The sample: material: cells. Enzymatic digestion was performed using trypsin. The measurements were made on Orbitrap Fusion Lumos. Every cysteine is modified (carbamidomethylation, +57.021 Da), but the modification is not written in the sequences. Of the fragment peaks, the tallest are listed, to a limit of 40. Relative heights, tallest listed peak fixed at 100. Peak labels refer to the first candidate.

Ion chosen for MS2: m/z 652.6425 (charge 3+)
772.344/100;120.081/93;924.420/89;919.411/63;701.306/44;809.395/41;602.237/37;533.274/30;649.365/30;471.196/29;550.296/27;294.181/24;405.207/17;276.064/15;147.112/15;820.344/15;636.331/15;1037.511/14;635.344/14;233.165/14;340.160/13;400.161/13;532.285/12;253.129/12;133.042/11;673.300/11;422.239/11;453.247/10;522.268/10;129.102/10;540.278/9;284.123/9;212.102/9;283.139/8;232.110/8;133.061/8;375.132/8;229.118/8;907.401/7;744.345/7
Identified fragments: 772.344 = b7; 120.081 = imm F; 924.420 = y7; 919.411 = b8; 701.306 = b6; 809.395 = y6; 602.237 = b5; 533.274 = y4-NH3; 649.365 = y5; 471.196 = b4; 550.296 = y4; 294.181 = y2; 276.064 = int DC; 147.112 = y1; 1037.511 = y8; 400.161 = b3; 532.285 = y4-H2O; 133.042 = imm C(cam); 422.239 = y3; 129.102 = y1-H2O; 375.132 = int DCV; 229.118 = int LD; 907.401 = y7-NH3; 744.345 = a7
Call: FDHAMVAFLDCVQQFK
Estimated confidence: very strong, 99%
Other contenders: none
Modified residues: only the fixed ones
Elemental formula: C89H130N22O24S2
Calculated monoisotopic mass: 1954.9070 Da
Mass error: -0.7 ppm
Share of listed intensity explained: 80%
Backbone bonds with an ion: 13 of 15
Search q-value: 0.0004
Order not shown by the fragments: F1-H3